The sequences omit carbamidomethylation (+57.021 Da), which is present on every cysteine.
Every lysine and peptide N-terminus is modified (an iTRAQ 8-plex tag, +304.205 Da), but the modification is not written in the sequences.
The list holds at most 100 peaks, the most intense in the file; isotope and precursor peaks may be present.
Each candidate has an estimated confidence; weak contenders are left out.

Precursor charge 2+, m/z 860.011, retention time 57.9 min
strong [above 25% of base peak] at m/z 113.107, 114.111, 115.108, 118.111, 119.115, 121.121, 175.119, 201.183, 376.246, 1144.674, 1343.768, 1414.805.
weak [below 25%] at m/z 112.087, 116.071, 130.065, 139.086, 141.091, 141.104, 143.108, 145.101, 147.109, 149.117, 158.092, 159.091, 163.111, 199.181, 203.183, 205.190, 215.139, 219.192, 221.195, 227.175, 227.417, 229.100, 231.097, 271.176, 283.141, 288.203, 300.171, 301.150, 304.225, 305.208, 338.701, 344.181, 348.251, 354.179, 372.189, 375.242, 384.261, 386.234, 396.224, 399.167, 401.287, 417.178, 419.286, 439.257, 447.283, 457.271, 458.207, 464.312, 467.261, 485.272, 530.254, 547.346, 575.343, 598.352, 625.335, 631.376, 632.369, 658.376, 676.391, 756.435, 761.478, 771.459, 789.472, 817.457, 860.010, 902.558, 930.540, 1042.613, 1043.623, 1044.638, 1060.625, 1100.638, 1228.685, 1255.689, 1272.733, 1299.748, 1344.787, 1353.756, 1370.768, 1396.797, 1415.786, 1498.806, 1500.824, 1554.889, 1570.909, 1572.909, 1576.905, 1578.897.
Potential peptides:
1) AAQTLLWTELIR (prob. 99%)
Chemical formula: C72[13C]7H131N20[15N]O21
Explained intensity: 75%
Neutral mass: 1718.007 Da
Interpreted peaks:
1414.81	b10-NH3
114.11	reporter
113.11	reporter
119.12	reporter
118.11	reporter
376.25	b1
115.11	reporter
121.12	reporter
175.12	y1
1343.77	y11
1144.67	y9
1272.73	y10
447.28	b2
401.29	y3
789.47	b5
817.46	y6
902.56	b6
930.54	y7
575.34	b3
1043.62	y8
159.09	immonium W
676.39	b4
860.01	p++
631.38	y5
658.38	b4-H2O
271.18	y2-NH3
344.18	internal TEL
348.25	a1
771.46	b5-H2O
231.10	internal TE
158.09	y1-NH3
419.29	a2
1255.69	y10-NH3
288.20	y2
384.26	y3-NH3
761.48	a5
112.09	immonium R-NH3
300.17	internal LW
399.17	internal WTE-H2O
199.18	internal LL-CO
301.15	internal AQT
215.14	internal TL
547.35	a3
227.18	internal LL
283.14	internal AQT-H2O
417.18	internal WTE

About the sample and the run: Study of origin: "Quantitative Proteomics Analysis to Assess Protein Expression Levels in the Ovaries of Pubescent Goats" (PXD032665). Sample organism: Capra hircus. Sample details: strain: Anhui white goat; material: ovary; itraq mix: prepubertal and pubertal ovaries. Digestion was done with trypsin. Instrument for these spectra: Q Exactive HF.